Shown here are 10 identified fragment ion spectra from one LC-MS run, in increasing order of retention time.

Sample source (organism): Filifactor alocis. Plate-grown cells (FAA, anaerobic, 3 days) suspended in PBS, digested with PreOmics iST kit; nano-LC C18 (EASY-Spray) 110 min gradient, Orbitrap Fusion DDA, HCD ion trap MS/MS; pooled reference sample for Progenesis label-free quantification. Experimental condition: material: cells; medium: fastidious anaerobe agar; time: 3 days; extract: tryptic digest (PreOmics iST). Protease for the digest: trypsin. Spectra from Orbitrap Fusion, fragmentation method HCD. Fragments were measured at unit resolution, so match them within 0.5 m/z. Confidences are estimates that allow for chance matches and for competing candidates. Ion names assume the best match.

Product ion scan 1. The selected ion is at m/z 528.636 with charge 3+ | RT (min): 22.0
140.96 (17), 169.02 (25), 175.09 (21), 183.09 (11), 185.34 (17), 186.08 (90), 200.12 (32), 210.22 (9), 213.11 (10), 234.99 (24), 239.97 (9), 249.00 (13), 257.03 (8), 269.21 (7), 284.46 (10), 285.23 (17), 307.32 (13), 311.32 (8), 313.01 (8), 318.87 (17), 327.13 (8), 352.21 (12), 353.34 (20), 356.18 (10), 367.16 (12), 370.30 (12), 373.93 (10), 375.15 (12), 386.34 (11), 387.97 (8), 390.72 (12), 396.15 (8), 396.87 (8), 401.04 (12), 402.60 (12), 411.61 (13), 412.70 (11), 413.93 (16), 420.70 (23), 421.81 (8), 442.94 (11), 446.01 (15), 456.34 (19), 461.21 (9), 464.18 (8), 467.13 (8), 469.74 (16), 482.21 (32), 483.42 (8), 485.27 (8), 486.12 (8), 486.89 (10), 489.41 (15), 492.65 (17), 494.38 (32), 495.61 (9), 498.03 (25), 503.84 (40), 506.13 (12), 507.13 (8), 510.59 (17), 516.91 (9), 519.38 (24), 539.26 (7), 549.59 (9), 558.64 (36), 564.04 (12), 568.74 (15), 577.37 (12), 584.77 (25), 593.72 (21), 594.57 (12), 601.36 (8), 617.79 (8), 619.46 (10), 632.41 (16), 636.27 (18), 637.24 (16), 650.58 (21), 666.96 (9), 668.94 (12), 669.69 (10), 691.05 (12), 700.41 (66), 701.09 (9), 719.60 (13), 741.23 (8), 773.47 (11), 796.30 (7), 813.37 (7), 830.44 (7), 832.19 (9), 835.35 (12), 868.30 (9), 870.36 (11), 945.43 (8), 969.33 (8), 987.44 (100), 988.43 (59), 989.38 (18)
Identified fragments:
  186.08 b2
  257.03 a3
  285.23 b3
  396.15 y11+++
  482.21 y4
  485.27 y9-H2O++
  494.38 y9++
  558.64 y10++
  593.72 y11++
  601.36 y5-H2O
  619.46 y5
  650.58 y12++
  668.94 b13++
  700.41 y13++
  719.60 b14++
  987.44 y9
  988.43 y9 M+1
Proposed peptide: GQVLAKPGTIHPHTK, 0.90
Mods: none | Cleavages seen: 9 of 14 | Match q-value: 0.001 | Residues the ladder does not order: G1-Q2, P7-I10, P12-H13

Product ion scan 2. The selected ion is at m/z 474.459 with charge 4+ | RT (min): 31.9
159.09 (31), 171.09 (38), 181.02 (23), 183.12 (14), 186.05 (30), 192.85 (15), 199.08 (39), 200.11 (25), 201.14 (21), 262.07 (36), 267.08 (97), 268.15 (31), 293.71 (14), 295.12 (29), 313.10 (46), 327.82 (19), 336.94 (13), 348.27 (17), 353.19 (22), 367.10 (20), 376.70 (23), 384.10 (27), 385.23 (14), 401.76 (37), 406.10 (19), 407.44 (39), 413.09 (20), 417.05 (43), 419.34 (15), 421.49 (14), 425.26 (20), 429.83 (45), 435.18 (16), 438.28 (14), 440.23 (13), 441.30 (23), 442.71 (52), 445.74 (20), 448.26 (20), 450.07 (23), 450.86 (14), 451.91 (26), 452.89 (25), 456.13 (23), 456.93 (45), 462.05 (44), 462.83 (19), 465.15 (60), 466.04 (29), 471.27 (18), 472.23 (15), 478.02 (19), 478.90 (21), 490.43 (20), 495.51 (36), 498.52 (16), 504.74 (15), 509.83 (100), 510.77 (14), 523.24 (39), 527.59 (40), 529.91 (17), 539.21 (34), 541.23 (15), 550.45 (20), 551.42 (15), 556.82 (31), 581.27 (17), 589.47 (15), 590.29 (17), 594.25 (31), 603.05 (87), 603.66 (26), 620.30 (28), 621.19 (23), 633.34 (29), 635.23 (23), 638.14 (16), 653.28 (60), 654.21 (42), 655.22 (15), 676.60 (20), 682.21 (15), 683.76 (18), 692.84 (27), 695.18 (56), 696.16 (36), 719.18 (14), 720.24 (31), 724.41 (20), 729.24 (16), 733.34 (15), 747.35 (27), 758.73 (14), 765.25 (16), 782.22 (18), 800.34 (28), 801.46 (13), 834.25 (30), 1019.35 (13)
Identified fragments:
  159.09 Imm-W
  262.07 y4++
  509.83 y9++
  523.24 y4
  603.05 y10++
  638.14 y5
  695.18 y6
  733.34 y12++
Proposed peptide: ESNVNM[Oxidation]WDAHGDGYRK, 0.99
Mods: oxidation on M6 | Cleavages seen: 6 of 15 | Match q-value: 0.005 | Residues the ladder does not order: E1-V4, N5-M6, D8-H10, G13-K16

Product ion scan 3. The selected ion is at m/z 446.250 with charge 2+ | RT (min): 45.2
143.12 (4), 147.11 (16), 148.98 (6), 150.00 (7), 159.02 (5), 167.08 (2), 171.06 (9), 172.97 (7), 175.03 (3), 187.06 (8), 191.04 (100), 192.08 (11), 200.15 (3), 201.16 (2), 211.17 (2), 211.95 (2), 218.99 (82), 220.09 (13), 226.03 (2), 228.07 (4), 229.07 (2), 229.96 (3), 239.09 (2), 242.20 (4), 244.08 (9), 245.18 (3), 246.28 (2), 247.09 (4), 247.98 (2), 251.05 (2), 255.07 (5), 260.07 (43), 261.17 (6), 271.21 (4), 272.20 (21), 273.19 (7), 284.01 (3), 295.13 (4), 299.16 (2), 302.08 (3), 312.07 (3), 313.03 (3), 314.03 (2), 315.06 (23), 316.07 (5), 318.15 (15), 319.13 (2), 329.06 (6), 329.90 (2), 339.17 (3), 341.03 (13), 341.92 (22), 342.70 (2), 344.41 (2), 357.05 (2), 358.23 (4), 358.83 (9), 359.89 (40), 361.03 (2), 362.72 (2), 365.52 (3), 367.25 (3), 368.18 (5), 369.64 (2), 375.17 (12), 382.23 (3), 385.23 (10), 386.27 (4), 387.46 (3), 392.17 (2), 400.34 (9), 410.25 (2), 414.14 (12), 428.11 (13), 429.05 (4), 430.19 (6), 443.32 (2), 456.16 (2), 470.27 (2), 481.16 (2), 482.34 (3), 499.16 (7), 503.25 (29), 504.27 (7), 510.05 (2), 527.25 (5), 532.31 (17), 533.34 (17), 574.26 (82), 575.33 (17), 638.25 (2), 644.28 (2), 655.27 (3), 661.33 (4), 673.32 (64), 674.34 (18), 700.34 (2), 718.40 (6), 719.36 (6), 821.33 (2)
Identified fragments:
  147.11 y1
  191.04 a2
  218.99 b2
  260.07 y2
  318.15 b3
  375.17 y3
  428.11 b5-H2O or y4-H2O
  499.16 b6-H2O
  503.25 y5
  504.27 y5 M+1
  574.26 y6
  575.33 y6 M+1
  673.32 y7
  674.34 y7 M+1
Proposed peptide: AFVAGADIK, 0.99
Mods: none | Cleavages seen: 6 of 8 | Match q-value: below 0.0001 | Residues the ladder does not order: A1-F2, G5-A6

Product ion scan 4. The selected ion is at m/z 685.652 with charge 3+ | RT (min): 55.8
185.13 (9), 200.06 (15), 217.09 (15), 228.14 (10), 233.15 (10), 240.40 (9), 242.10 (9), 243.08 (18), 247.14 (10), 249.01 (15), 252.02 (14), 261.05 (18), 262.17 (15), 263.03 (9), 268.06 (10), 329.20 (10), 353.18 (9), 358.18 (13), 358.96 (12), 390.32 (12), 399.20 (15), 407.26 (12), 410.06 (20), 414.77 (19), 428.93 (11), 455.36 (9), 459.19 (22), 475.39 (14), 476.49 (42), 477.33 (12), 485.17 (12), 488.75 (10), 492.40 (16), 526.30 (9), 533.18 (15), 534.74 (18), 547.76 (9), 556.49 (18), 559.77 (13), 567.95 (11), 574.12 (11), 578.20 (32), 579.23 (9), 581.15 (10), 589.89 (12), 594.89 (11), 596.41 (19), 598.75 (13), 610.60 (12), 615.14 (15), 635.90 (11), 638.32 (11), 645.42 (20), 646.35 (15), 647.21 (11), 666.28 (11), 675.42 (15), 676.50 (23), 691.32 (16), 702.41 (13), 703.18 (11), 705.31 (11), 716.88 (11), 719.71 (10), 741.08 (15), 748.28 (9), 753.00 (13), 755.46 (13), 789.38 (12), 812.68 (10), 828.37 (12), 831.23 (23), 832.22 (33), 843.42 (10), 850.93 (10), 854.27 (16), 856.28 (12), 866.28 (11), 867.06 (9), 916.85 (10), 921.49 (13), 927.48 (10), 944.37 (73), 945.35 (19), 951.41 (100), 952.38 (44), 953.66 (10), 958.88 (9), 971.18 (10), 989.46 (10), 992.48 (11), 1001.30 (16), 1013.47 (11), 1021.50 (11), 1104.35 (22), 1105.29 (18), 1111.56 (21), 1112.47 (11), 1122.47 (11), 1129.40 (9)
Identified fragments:
  459.19 y4-H2O
  476.49 y8++
  556.49 y9++
  578.20 y5
  579.23 y5 M+1
  691.32 y6
  854.27 y7
  944.37 b8
  945.35 b8 M+1
  951.41 y8
  952.38 y8 M+1
  1104.35 b9
  1105.29 b9 M+1
Proposed peptide: KPMTEDEIC[Carbamidomethyl]PYITTNDK, 0.99
Mods: carbamidomethylation on C9 | Cleavages seen: 5 of 16 | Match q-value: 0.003 | Residues the ladder does not order: K1-I8, T13-K17

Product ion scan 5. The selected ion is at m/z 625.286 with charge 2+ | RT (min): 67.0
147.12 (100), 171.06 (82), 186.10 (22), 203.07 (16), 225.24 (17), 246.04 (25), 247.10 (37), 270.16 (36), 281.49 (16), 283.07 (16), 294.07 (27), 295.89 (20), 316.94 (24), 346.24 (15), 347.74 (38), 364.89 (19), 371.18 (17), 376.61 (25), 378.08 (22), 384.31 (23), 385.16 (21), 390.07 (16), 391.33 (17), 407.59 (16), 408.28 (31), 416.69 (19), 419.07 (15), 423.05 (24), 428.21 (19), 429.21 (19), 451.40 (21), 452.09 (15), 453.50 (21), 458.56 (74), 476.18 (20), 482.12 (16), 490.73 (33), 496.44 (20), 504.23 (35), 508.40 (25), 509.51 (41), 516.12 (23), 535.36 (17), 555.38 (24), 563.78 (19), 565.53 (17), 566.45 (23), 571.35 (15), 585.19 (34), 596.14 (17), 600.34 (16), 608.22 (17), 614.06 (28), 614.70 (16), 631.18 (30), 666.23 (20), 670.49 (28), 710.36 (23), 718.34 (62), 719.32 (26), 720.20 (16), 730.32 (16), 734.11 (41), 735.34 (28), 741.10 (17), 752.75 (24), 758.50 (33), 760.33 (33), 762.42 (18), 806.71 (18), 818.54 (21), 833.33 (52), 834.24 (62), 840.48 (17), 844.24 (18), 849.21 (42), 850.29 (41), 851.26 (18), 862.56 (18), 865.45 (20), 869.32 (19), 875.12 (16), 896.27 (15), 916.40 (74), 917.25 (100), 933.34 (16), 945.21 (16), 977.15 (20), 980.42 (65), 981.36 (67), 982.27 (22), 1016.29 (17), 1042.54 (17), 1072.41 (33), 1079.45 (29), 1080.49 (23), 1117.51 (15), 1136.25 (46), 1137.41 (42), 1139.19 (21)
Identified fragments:
  147.12 y1
  171.06 b2
  270.16 b3
  294.07 y2
  390.07 y3-H2O
  408.28 y3
  490.73 y7++
  516.12 b5
  571.35 y4
  734.11 y5
  849.21 y6
  980.42 y7
  1079.45 y8
  1080.49 y8 M+1
  1136.25 y9
  1137.41 y9 M+1
Proposed peptide: LGVMDYYNM[Oxidation]K, 0.99
Mods: oxidation on M9 | Cleavages seen: 9 of 9 | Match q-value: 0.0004 | Residues the ladder does not order: none

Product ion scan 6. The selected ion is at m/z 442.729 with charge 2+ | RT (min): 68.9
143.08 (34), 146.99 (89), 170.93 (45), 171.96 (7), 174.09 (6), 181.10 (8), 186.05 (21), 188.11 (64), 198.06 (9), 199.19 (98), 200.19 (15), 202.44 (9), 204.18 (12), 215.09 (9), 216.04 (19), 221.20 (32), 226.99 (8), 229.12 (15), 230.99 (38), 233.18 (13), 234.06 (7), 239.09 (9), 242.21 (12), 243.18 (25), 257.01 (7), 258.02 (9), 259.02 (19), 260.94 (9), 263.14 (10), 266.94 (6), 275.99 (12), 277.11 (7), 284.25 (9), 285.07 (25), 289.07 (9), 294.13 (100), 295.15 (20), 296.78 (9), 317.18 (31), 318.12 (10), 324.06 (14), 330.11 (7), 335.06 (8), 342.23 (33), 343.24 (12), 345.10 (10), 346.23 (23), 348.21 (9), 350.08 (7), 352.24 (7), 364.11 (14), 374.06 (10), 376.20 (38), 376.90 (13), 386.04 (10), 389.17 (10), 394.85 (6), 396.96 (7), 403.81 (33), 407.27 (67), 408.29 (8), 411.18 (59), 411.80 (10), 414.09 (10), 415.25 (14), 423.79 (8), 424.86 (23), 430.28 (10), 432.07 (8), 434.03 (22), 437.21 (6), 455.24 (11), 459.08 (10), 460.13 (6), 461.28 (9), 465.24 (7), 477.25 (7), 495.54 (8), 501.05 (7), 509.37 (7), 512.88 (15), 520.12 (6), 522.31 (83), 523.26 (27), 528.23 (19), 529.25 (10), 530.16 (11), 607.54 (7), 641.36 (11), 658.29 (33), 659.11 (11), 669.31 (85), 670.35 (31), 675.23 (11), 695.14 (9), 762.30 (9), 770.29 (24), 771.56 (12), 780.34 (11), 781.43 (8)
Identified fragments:
  146.99 y1
  188.11 a2
  198.06 b2-H2O
  216.04 b2
  294.13 y2
  345.10 b3-H2O
  346.23 b3-NH3
  389.17 y3-H2O
  407.27 y3
  408.29 y3 M+1
  522.31 y4
  523.26 y4 M+1
  669.31 y5
  670.35 y5 M+1
  770.29 y6
Proposed peptide: NTFDLFK, 0.99
Mods: none | Cleavages seen: 6 of 6 | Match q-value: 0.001 | Residues the ladder does not order: none

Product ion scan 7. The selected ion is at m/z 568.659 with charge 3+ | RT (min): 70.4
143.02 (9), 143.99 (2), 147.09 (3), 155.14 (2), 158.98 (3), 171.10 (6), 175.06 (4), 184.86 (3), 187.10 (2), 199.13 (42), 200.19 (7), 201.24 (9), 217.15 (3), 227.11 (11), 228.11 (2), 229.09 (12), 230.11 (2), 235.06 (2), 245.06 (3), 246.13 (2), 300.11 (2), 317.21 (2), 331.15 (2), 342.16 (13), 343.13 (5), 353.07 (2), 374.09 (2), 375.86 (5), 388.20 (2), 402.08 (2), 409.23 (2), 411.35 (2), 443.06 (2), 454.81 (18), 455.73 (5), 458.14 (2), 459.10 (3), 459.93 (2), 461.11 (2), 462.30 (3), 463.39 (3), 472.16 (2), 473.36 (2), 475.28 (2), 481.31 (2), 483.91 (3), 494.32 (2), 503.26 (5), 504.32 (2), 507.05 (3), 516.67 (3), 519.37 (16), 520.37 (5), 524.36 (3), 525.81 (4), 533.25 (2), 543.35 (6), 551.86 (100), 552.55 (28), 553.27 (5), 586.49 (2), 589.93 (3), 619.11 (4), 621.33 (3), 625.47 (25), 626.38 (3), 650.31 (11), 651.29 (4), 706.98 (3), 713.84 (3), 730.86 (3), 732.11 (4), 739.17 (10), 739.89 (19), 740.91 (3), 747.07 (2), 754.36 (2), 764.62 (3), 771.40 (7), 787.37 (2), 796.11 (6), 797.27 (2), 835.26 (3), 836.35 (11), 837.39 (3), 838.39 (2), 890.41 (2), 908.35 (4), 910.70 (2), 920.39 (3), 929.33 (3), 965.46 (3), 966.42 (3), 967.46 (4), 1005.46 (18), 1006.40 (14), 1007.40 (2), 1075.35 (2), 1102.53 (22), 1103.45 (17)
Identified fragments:
  175.06 y1
  199.13 a2
  227.11 b2
  342.16 b3
  454.81 y7++
  503.26 y8++
  551.86 y9++
  625.47 y10++
  739.89 y12++
  754.36 y6-NH3
  771.40 y6
  908.35 y7
  1005.46 y8
  1006.40 y8 M+1
  1102.53 y9
  1103.45 y9 M+1
Proposed peptide: IIDIFPPHQQLQVR, 0.99
Mods: none | Cleavages seen: 8 of 13 | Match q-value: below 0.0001 | Residues the ladder does not order: Q9-V13

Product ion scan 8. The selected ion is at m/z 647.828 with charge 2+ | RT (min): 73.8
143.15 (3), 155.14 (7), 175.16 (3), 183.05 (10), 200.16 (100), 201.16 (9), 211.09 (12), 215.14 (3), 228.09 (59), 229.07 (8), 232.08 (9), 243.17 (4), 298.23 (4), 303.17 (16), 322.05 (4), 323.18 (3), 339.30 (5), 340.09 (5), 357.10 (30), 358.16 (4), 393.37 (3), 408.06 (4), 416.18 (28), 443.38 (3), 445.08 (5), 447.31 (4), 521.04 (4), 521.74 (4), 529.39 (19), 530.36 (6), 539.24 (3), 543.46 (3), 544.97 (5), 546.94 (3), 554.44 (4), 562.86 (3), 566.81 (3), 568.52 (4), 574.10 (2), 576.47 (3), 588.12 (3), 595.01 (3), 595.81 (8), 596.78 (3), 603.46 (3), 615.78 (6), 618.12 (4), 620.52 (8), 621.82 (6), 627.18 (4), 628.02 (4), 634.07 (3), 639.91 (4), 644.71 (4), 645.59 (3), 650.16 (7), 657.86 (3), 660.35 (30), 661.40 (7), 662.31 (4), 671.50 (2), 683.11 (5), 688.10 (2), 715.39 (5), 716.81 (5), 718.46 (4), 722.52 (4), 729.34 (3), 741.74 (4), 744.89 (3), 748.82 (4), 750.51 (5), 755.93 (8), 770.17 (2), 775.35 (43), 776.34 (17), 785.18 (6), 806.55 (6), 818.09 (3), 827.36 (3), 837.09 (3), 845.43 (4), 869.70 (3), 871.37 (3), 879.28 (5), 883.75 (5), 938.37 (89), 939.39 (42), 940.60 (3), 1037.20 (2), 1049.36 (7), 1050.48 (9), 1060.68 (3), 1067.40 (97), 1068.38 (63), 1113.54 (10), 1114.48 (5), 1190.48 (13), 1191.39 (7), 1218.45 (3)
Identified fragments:
  175.16 y1
  200.16 a2
  211.09 b2-NH3
  228.09 b2
  232.08 y2
  303.17 y3
  357.10 b3
  358.16 b3 M+1
  416.18 y4
  529.39 y5
  530.36 y5 M+1
  618.12 b5-NH3
  660.35 y6
  661.40 y6 M+1
  775.35 y7
  776.34 y7 M+1
  879.28 b7
  938.37 y8
  939.39 y8 M+1
  1050.48 y9-NH3
  1067.40 y9
  1068.38 y9 M+1
Proposed peptide: NLEYDMIIAGR, 0.99
Mods: none | Cleavages seen: 9 of 10 | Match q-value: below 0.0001 | Residues the ladder does not order: N1-L2

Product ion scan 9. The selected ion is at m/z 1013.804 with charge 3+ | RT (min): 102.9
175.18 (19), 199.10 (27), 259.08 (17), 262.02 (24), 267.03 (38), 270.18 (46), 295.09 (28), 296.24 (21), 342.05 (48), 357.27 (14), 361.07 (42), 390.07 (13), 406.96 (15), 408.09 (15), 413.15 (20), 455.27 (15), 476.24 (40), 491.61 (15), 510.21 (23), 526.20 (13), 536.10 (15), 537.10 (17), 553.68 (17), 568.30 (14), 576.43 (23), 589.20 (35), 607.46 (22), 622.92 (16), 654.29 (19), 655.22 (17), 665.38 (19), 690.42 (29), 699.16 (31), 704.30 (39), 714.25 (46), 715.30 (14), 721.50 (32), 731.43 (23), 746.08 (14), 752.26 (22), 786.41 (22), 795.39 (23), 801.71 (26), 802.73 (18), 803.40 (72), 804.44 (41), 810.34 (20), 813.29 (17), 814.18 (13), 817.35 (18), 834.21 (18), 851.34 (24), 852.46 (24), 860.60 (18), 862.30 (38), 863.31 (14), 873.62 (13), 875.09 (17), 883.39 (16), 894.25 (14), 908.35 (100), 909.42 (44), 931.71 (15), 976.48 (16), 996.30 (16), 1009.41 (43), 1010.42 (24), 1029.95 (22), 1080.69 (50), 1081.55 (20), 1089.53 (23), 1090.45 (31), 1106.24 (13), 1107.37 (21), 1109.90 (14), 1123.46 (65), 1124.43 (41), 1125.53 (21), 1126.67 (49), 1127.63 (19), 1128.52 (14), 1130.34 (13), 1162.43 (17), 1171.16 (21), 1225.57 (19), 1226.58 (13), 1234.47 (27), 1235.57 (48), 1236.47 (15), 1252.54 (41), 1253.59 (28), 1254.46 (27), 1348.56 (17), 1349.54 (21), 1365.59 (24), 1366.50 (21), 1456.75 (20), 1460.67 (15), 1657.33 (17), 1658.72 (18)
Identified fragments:
  175.18 y1
  262.02 y2
  267.03 a2
  295.09 b2
  361.07 y3
  390.07 b3-H2O
  408.09 b3
  476.24 y4
  536.10 b5
  589.20 y5
  699.16 b6
  704.30 y6
  851.34 y7
  862.30 b7
  863.31 b7 M+1
  908.35 y8
  909.42 y8 M+1
  1009.41 y9
  1010.42 y9 M+1
  1089.53 y20++
  1123.46 y10
  1124.43 y10 M+1
  1171.16 y21++
  1234.47 b11
  1252.54 y11
  1253.59 y11 M+1
  1348.56 y12-NH3
  1365.59 y12
  1366.50 y12 M+1
  1460.67 b13
Proposed peptide: MYLAGYYPTSSPEDVIENTGFDIDVSR, 0.99
Mods: none | Cleavages seen: 19 of 26 | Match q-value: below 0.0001 | Residues the ladder does not order: M1-Y2, A4-G5, P8-S11, P12-E13, D14-V15

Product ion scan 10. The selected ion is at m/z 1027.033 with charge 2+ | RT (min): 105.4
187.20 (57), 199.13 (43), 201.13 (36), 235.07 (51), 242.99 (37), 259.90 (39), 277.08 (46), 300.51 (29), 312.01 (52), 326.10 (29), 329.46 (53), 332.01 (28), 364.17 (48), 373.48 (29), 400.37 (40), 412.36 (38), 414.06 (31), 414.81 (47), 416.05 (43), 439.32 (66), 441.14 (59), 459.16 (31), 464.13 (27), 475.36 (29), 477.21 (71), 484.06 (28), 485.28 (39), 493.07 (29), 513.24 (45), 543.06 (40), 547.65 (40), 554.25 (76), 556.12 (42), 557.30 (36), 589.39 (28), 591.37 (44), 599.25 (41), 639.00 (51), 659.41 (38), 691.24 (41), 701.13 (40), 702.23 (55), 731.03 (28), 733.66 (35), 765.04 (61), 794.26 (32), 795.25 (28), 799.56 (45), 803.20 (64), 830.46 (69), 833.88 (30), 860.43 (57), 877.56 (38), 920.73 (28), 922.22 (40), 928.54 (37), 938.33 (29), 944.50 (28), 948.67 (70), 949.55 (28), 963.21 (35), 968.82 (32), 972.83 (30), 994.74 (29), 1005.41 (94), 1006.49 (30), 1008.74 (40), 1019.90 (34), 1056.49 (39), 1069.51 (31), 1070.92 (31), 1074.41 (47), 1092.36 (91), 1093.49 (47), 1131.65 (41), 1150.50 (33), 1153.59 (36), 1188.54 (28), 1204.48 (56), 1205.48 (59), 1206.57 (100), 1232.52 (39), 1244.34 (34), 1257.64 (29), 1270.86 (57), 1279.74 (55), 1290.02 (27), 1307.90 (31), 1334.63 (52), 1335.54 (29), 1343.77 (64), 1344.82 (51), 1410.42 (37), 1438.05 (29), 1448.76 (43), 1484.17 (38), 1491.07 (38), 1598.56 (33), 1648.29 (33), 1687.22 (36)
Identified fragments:
  242.99 b2
  312.01 b3-H2O
  332.01 y3-NH3
  459.16 b4-H2O or y5-H2O
  477.21 y5 or b4
  691.24 y7
  948.67 y10
  949.55 y10 M+1
  1005.41 y11
  1006.49 y11 M+1
  1092.36 y12
  1093.49 y12 M+1
  1188.54 y13-NH3
  1205.48 y13
  1334.63 y14
  1335.54 y14 M+1
Proposed peptide: EISFELELSGGTVTIGAMAK, 0.90
Mods: none | Cleavages seen: 7 of 19 | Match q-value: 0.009 | Residues the ladder does not order: E1-I2, S3-L6, G11-V13, T14-K20